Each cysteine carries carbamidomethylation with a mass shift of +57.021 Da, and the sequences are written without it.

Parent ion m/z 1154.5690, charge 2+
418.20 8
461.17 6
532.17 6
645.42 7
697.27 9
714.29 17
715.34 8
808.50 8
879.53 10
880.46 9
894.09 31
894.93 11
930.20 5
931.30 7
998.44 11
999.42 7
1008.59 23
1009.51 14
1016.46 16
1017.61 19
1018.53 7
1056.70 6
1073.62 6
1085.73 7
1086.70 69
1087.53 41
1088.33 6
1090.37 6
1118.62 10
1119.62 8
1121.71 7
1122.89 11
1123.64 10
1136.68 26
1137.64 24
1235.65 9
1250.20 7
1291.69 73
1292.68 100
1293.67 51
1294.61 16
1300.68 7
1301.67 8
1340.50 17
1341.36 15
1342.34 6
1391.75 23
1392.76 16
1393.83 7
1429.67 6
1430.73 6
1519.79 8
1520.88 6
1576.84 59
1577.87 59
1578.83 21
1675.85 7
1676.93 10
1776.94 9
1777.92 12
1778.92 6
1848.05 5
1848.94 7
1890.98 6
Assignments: 418.20 [y(4)] | 645.42 [y(6)] | 808.50 [y(7)] | 879.53 [y(8)] | 1008.59 [y(9)] | 1121.71 [y(10)] | 1235.65 [y(11)] | 1292.68 [y(12)] | 1391.75 [y(13)] | 1519.79 [y(14)] | 1576.84 [y(15)] | 1675.85 [y(16)] | 1776.94 [y(17)] | 1848.05 [y(18)] | 1017.61 [y(19)^2] | 461.17 [b(3)] | 532.17 [b(4)] | 1016.46 [b(9)] | 1073.62 [b(10)] | 1300.68 [b(12)] | 1429.67 [b(13)] | 1777.92 [b(16)] | 1890.98 [b(17)] | 714.29 [b(6)-H2O] | 998.44 [b(9)-H2O] | 1009.51 [y(9) isotope] | 1293.67 [y(12) isotope] | 1392.76 [y(13) isotope] | 1430.73 [b(13) isotope] | 1520.88 [y(14) isotope] | 1577.87 [y(15) isotope] | 1778.92 [b(16) isotope] | 1848.94 [y(18) isotope]
Interpretation: NCWATVGQVGNIEAYNLTIGK - 99%
Mods: only the fixed ones | Chemical formula: C101H158N28O32S | Precursor mass error: -3.6 ppm | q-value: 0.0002 | Protein match: Large ribosomal subunit protein uL2c (rpl2, Q8HTL2) | Protein's organism: Chlamydomonas reinhardtii | Precursor neutral mass: 2307.123 Da | Residues the ladder does not order: N1-C2, T18-K21

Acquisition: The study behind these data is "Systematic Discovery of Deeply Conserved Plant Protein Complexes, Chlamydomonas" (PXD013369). The material is from Chlamydomonas reinhardtii. Sample details: run type: fraction series; strain: UTEX 2337 (cell wall-less); material: whole cells; extract: nuclear extract (CelLytic PN kit); method: size exclusion fractionation (BioSep-SEC-s4000), Orbitrap Fusion; fraction: 14. Enzyme: trypsin. Fragments were measured at unit resolution, so match them within 0.5 m/z.